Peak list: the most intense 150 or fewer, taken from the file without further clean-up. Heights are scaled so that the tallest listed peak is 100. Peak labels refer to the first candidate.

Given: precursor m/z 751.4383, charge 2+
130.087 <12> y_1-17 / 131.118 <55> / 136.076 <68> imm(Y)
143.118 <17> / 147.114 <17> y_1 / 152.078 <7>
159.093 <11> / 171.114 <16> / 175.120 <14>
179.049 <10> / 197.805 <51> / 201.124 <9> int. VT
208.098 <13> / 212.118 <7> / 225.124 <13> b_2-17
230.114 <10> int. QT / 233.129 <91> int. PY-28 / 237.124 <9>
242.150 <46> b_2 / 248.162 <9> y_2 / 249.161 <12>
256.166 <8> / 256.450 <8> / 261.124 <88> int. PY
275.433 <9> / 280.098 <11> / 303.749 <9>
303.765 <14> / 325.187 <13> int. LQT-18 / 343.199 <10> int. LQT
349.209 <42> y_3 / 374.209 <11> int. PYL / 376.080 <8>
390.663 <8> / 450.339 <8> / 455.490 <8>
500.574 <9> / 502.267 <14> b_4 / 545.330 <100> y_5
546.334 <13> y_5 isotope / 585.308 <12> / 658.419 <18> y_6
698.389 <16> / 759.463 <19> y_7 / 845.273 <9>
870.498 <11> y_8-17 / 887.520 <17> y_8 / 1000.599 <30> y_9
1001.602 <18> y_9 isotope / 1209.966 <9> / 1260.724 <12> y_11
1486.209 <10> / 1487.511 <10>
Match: LQPYLQTLPVTTK 99%
Molecular formula: C70H116N16O20
Calculated monoisotopic mass: 1500.8552 Da
Cleavages seen: 9 of 12
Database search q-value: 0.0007

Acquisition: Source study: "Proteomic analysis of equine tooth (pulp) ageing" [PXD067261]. This one is from Equus caballus. The sample: material: dental pulp of cheek tooth; extract: guanidine hydrochloride extract. Proteolytic enzyme: trypsin. Tandem mass spectra were obtained on Q Exactive HF.